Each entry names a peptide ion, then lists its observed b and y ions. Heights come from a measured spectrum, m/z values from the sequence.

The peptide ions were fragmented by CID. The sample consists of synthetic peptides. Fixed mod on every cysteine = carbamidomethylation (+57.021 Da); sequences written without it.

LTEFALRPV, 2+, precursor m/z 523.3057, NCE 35
215.139 48 y2
344.182 3 b3
371.240 23 y3
416.240 11 y7 2+
464.766 7 b8 2+
466.764 2 y8 2+
484.324 21 y4
491.250 6 b4
555.361 14 y5
562.287 8 b5
675.371 11 b6
702.430 19 y6
831.472 100 y7
932.520 1 y8

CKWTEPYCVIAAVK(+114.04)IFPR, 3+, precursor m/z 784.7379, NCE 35
272.172 53 y2
289.133 6 b2
353.155 3 b5 2+
387.735 5 y5 2+
401.681 4 b6 2+
419.240 75 y3
437.269 14 y6 2+
472.787 13 y7 2+
475.212 16 b3
483.213 4 b7 2+
508.306 11 y8 2+
532.324 67 y4
563.228 14 b8 2+
564.848 16 y9 2+
576.260 10 b4
612.762 20 b9 2+
614.382 4 y10 2+
669.305 32 b10 2+
694.398 8 y11 2+
705.302 100 b5
740.342 40 b12 2+
774.462 59 y5
775.929 41 y12 2+
789.876 5 b13 2+
802.355 3 b6
824.456 25 y13 2+
873.531 55 y6
888.977 11 y14 2+
910.945 36 b14 2+
939.501 20 y15 2+
944.568 58 y7
965.419 11 b7
967.487 25 b15 2+
1015.605 66 y8
1032.540 51 y16 2+
1041.021 86 b16 2+
1089.547 5 b17 2+
1096.588 2 y17 2+
1125.449 4 b8
1128.689 20 y9
1224.518 17 b9
1227.757 6 y10
1337.602 14 b10
1408.639 11 b11
1479.676 5 b12
1578.744 12 b13
1647.904 1 y13

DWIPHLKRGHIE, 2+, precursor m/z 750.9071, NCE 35
261.145 2 y2
302.114 12 b2
398.203 1 y3
415.198 3 b3
426.756 2 y7 2+
445.748 4 b7 2+
455.225 2 y4
495.286 6 y8 2+
523.798 2 b8 2+
543.812 100 y9 2+
600.354 10 y10 2+
611.326 10 y5
620.839 15 b10 2+
649.309 3 b5
677.381 41 b11 2+
693.394 54 y11 2+
739.421 10 y6
762.393 3 b6
852.505 12 y7
890.488 1 b7
989.564 6 y8
1046.589 4 b8
1086.617 40 y9
1103.611 1 b9
1199.701 1 y10
1240.670 2 b10

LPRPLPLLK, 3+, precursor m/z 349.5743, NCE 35
211.144 1 b2
232.653 2 b4 2+
235.670 17 y4 2+
260.197 2 y2
289.195 14 b5 2+
337.721 3 b6 2+
340.739 2 y6 2+
367.245 1 b3
373.281 3 y3
394.263 2 b7 2+
418.789 6 y7 2+
464.298 2 b4
467.316 100 y8 2+
470.334 19 y4
577.382 7 b5

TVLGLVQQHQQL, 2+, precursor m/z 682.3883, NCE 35
201.123 3 b2
260.160 2 y2
314.207 5 b3
371.229 6 b4
388.219 2 y3
440.735 1 y7 2+
484.313 13 b5
497.277 1 y8 2+
525.278 23 y4
552.812 6 b10 2+
582.330 100 y10 2+
583.381 19 b6
616.841 70 b11 2+
631.864 2 y11 2+
653.337 18 y5
711.440 9 b7
781.395 49 y6
839.499 10 b8
880.464 45 y7
976.557 8 b9
993.548 7 y8
1050.569 27 y9
1104.616 12 b10
1163.653 10 y10

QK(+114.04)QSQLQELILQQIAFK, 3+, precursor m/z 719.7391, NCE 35
239.655 2 y4 2+
294.181 50 y2
303.684 2 y5 2+
357.680 4 b5 2+
365.218 40 y3
367.713 3 y6 2+
371.204 9 b2
414.222 3 b6 2+
424.255 8 y7 2+
478.302 34 y4
480.797 7 y8 2+
499.262 6 b3
537.340 6 y9 2+
542.773 19 b8 2+
586.294 7 b4
599.315 55 b9 2+
601.861 10 y10 2+
606.361 43 y5
655.857 51 b10 2+
665.890 8 y11 2+
712.399 4 b11 2+
722.432 2 y12 2+
734.420 52 y6
776.428 38 b12 2+
786.461 7 y13 2+
827.437 17 b6
829.977 14 y14 2+
840.457 60 b13 2+
847.504 61 y7
894.007 10 y15 2+
896.999 96 b14 2+
932.518 83 b15 2+
955.496 10 b7
960.588 24 y8
1006.052 100 b16 2+
1015.076 5 y16 2+
1073.672 6 y9
1084.538 6 b8
1197.622 4 b9
1202.714 3 y10
1310.706 4 b10
1423.790 2 b11

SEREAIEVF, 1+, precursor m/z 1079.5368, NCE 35
373.183 5 b3
502.226 7 b4
573.263 5 b5
686.347 11 b6
815.389 100 b7
863.462 53 y7
914.458 39 b8
992.505 2 y8

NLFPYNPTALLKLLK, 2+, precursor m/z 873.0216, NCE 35
373.281 2 y3
375.203 27 b3
501.376 2 y4
555.866 5 y10 2+
614.460 2 y5
637.398 2 y11 2+
685.924 100 y12 2+
727.544 2 y6
749.362 4 b6
759.458 94 y13 2+
798.581 2 y7
799.969 2 b14 2+
816.000 5 y14 2+
899.629 1 y8
996.682 31 y9
1110.724 8 y10
1244.667 1 b11
1273.788 4 y11
1370.841 89 y12
1372.762 5 b12
1485.846 2 b13
1517.909 5 y13
1598.930 2 b14

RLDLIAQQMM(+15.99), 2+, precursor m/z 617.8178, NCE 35
270.192 3 b2
297.094 36 y2
341.716 1 b6 2+
385.219 8 b3
405.745 2 b7 2+
425.152 37 y3
469.775 8 b8 2+
498.303 25 b4
535.295 43 b9 2+
553.211 45 y4
611.388 100 b5
624.248 16 y5
682.425 58 b6
737.332 18 y6
810.483 54 b7
850.416 4 y7
938.542 49 b8
965.443 2 y8
1069.582 48 b9

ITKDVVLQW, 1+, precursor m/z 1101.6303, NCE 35
343.234 2 b3
458.261 4 b4
557.329 9 b5
656.398 30 b6
769.482 44 b7
887.499 7 y7
897.540 100 b8

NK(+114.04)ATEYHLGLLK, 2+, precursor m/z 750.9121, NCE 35
260.197 10 y2
340.726 4 y6 2+
357.188 45 b2
373.281 1 y3
411.193 9 b6 2+
428.225 31 b3
430.302 29 y4
486.779 3 y8 2+
529.273 12 b4
536.265 6 b8 2+
537.303 6 y9 2+
543.386 29 y5
564.775 6 b9 2+
572.822 7 y10 2+
621.317 17 b10 2+
658.315 18 b5
677.859 43 b11 2+
680.445 31 y6
693.891 100 y11 2+
821.379 16 b6
843.509 36 y7
958.438 15 b7
972.551 29 y8
1071.522 21 b8
1073.599 74 y9
1128.543 4 b9
1144.636 100 y10
1241.627 18 b10
1354.711 15 b11